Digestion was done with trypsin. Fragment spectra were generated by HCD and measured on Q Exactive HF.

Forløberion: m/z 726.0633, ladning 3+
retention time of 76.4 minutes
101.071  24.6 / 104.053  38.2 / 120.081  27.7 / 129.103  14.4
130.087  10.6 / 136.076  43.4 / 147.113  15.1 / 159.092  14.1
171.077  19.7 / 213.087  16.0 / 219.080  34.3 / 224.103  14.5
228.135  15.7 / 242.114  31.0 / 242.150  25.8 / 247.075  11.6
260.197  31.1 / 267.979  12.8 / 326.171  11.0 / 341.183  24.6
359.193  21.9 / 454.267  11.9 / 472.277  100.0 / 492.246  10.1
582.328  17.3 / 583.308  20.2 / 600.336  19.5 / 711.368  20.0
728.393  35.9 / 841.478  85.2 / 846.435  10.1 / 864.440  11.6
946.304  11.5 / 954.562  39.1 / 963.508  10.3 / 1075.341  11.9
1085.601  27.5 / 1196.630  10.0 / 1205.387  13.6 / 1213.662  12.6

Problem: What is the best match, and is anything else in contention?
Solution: {"ASTVIQTYVQMILQQPDLK": "99%"}

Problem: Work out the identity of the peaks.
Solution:
| m/z | ion |
|---|---|
| 147.113 | y1 |
| 260.197 | y2 |
| 728.393 | y6 |
| 841.478 | y7 |
| 954.562 | y8 |
| 1085.601 | y9 |
| 1213.662 | y10 |
| 359.193 | b4 |
| 472.277 | b5 |
| 600.336 | b6 |
| 864.440 | b8 |
| 963.508 | b9 |
| 129.103 | y1-H2O |
| 130.087 | y1-NH3 |
| 711.368 | y6-NH3 |
| 1196.630 | y10-NH3 |
| 242.114 | b3-H2O |
| 341.183 | b4-H2O |
| 454.267 | b5-H2O |
| 582.328 | b6-H2O |
| 583.308 | b6-NH3 |
| 846.435 | b8-H2O |
| 213.087 | int(PD) |
| 228.135 | int(VQ) |
| 242.150 | int(IQ) |
| 326.171 | int(PDL) |
| 492.246 | int(QTYV) |
| 101.071 | immonium Q |
| 104.053 | immonium M |
| 136.076 | immonium Y |